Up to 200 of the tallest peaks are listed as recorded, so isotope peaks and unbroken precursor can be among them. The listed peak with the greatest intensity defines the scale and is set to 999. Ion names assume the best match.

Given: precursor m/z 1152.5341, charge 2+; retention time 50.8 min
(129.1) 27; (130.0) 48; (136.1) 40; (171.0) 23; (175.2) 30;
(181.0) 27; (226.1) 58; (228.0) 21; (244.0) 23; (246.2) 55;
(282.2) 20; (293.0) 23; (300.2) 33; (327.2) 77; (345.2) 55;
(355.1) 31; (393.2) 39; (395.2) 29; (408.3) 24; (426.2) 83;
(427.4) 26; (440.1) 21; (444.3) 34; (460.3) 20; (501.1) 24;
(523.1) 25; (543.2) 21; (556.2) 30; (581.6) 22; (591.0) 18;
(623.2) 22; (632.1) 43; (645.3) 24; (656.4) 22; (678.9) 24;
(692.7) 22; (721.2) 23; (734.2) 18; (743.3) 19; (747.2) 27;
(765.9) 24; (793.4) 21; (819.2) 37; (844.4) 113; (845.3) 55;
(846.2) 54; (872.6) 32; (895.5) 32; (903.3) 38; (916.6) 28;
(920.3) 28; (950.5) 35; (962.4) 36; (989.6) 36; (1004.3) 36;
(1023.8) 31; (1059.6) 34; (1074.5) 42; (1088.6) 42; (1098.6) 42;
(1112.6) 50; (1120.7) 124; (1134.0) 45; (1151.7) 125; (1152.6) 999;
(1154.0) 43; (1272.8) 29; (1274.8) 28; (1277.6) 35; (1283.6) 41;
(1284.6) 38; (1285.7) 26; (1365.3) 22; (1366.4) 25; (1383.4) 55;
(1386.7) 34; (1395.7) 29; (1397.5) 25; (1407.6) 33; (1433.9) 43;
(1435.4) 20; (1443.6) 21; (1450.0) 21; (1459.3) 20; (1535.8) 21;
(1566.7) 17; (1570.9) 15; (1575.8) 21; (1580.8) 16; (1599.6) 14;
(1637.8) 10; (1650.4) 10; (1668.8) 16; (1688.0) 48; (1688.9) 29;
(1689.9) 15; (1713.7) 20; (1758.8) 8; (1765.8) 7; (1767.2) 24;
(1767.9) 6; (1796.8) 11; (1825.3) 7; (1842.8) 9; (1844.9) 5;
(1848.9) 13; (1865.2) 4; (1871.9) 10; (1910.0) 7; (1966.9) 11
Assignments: 246.2 is y2 | 393.2 is y3 | 556.2 is y4 | 1004.3 is y8 | 1383.4 is y12 | 1713.7 is y15 | 244.0 is b3 | 345.2 is b4 | 444.3 is b5 | 793.4 is b8 | 129.1 is y1-H2O | 228.0 is y2-H2O | 1842.8 is y16-H2O | 226.1 is b3-H2O | 327.2 is b4-H2O | 426.2 is b5-H2O | 903.3 is b9-H2O | 1074.5 is b11-H2O | 1397.5 is b14-H2O | 136.1 is immonium Y | 427.4 is b5-H2O isotope
Putative peptide: GSVTVFDSQGNAHDM(ox)SVYFVK, probability 99%
Formula: C101H150N26O34S
Precursor mass error: +0.3 ppm
Bonds covered: 10 of 20
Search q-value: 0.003
Measured neutral mass: 2303.054 Da
Order not shown by the fragments: G1-V3, D7-S8, G10-H13, D14-V17, V20-K21

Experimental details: The proteins underwent trypsin digestion. Fragmentation: HCD; instrument: Orbitrap Fusion. Fragment masses are of low resolution, good to about 0.5 m/z.